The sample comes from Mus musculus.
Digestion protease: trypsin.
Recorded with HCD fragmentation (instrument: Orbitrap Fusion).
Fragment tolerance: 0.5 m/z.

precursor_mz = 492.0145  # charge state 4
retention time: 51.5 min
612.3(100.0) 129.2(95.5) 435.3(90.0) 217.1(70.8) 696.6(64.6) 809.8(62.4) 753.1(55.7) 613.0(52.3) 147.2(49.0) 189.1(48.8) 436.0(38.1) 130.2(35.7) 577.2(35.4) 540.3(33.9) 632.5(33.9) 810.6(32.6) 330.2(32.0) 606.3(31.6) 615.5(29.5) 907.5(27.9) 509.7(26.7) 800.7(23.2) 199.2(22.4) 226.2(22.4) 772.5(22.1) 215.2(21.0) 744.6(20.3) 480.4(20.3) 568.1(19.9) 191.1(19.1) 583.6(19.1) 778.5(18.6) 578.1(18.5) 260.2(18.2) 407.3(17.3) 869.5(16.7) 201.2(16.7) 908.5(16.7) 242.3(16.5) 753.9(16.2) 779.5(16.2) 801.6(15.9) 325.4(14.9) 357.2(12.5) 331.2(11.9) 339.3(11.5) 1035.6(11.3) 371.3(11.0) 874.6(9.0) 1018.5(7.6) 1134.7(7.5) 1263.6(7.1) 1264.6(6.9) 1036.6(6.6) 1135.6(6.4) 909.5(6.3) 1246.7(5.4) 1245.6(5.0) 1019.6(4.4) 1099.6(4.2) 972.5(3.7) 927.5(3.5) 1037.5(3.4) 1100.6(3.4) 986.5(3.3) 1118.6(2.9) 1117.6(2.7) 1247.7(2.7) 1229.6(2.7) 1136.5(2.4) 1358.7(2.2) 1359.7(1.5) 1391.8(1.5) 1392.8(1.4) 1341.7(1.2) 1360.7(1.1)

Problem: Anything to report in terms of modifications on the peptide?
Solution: No reportable modification.

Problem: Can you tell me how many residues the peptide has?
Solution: Residues: 16.

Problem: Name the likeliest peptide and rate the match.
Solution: MSELLKEVQEENKFLK
Assignment confidence: firm

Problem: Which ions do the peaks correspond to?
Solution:
612.3	y15+++
129.2	y1-H2O
696.6	y11++
809.8	y13++
753.1	y12++
147.2	y1
540.3	y13+++
632.5	y10++
907.5	y7
509.7	y8-NH3++ or y8-H2O++
568.1	y9++
191.1	a2
778.5	y6
260.2	y2
407.3	y3
201.2	b2-H2O
908.5	y7 isotope
242.3	y2-H2O
325.4	y5++
1035.6	y8
1018.5	y8-NH3
1134.7	y9
1263.6	y10
1264.6	y10 isotope
1036.6	y8 isotope
1135.6	y9 isotope
1246.7	y10-NH3
1245.6	y10-H2O
1019.6	y8-NH3 isotope
1117.6	y9-NH3
1247.7	y10-NH3 isotope
1391.8	y11
1392.8	y11 isotope

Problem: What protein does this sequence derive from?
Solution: Kinectin (Ktn1, Q61595), residues 939 to 954; it is shared, with other genes numbering 1.